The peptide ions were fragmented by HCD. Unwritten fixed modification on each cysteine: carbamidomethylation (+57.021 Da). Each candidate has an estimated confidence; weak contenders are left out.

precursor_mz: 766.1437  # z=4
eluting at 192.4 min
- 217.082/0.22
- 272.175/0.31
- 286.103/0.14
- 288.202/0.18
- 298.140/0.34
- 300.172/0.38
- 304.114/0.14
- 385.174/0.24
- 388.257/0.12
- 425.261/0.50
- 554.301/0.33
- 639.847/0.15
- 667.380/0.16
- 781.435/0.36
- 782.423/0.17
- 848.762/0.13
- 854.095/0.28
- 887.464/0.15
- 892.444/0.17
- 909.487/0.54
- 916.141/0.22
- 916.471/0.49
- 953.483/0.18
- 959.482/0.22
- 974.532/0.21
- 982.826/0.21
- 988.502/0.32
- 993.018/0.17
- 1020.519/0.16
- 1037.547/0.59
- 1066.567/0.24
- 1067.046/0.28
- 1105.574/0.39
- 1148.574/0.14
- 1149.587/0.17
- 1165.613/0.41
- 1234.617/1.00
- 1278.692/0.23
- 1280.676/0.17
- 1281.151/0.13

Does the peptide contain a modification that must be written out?
No reportable modification.

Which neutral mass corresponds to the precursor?
With 1.00728 as the proton mass, (m/z − 1.00728) × 4 = 3060.546 Da.

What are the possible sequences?
VSESVNNSIFHQIAEQLQQQNLEHLR (confident)

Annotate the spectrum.
288.20 = y2, 425.26 = y3, 554.30 = y4, 667.38 = y5, 781.44 = y6, 909.49 = y7, 1037.55 = y8, 1165.61 = y9, 1278.69 = y10, 639.85 = y10^2, 993.02 = y16^2, 1066.57 = y17^2, 1280.68 = y21^2, 854.10 = y21^3, 916.14 = y23^3, 892.44 = b16^2, 1020.52 = y8-NH3, 1148.57 = y9-NH3, 298.14 = b3-H2O, 385.17 = b4-H2O, 217.08 = int. SE, 286.10 = int. SES-H2O, 304.11 = int. SES, 916.47 = y23^3 isotope, 1149.59 = y9-NH3 isotope